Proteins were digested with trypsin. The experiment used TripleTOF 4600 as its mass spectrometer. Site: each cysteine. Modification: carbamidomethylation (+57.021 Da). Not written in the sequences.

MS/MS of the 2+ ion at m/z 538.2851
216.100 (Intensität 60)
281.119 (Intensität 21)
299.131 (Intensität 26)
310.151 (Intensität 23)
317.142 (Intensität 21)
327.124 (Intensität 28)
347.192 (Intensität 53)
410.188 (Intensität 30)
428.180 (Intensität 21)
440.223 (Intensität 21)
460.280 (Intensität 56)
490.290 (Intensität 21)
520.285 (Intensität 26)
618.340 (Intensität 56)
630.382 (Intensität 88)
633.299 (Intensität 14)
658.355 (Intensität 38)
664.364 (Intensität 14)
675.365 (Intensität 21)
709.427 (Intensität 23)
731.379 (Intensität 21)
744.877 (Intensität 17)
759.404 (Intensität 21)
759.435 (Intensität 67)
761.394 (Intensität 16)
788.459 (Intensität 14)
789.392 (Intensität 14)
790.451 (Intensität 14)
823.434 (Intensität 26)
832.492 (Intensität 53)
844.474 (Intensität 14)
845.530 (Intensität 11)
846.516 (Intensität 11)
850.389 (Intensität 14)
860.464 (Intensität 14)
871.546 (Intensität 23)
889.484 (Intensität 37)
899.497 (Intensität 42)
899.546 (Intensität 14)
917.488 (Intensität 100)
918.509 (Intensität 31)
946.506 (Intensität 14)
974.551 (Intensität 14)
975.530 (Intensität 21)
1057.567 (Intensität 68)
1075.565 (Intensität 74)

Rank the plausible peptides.
TGGTEGLLAEK
Probability: 99%

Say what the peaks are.
b3 = 216.10, b4-H2O = 299.13, b4 = 317.14, y3 = 347.19, b5-H2O = 428.18, y4 = 460.28, y6 = 630.38, y7 = 759.44, y8 = 860.46, y9-H2O = 899.50, y9 = 917.49, p = 1075.57

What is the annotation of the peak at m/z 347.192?
At m/z 347.192: y3, corresponding to the last 3 residues (AEK), charge 1+.

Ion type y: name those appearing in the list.
y3, y4, y6, y7, y8 and y9.

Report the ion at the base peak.
m/z 917.488 represents y9, namely the last 9 residues (GTEGLLAEK), charge 1+.